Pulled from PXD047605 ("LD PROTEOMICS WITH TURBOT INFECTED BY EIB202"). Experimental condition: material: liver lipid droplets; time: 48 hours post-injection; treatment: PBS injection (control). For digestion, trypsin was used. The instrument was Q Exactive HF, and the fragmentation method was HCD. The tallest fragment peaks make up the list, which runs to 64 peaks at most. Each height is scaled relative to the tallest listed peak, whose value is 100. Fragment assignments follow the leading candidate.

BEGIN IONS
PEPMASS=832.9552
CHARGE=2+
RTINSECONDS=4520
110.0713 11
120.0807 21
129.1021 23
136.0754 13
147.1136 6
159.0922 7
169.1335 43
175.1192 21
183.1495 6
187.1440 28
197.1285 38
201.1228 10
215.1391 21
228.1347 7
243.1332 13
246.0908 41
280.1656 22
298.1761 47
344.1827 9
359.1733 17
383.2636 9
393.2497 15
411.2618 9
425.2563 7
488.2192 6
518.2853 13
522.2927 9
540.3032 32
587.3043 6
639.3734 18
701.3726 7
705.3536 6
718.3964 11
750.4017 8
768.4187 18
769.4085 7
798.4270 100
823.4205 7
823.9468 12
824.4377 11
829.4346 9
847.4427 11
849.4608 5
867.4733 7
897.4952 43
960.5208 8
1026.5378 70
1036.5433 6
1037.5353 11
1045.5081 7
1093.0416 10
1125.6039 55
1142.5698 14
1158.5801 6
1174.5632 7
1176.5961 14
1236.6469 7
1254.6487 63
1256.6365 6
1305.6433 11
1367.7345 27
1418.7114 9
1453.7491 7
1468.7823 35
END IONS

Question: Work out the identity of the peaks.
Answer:
175.1192: y1
701.3726: y5
798.4270: y6
897.4952: y7
1026.5378: y8
1125.6039: y9
1254.6487: y10
1367.7345: y11
1468.7823: y12
197.1285: b2
298.1761: b3
411.2618: b4
540.3032: b5
639.3734: b6
768.4187: b7
1236.6469: y10-H2O
280.1656: b3-H2O
393.2497: b4-H2O
522.2927: b5-H2O
750.4017: b7-H2O
169.1335: a2
383.2636: a4
823.9468: p-H2O++
824.4377: p-NH3++
187.1440: internal TI-CO
201.1228: internal VT
215.1391: internal TI
243.1332: internal IE
344.1827: internal TIE
110.0713: imm(H)
120.0807: imm(F)

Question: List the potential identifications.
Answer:
1) PVTIEVEVPFELHR (99%)

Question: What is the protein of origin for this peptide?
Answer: Vigilin (F2P81_006103, A0A6A4TI94), residues 983 to 996; number of other genes with the same peptide: 2.

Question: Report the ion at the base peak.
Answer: The annotation at m/z 798.4270 is y6, which stands for the last 6 residues (PFELHR), charge 1+.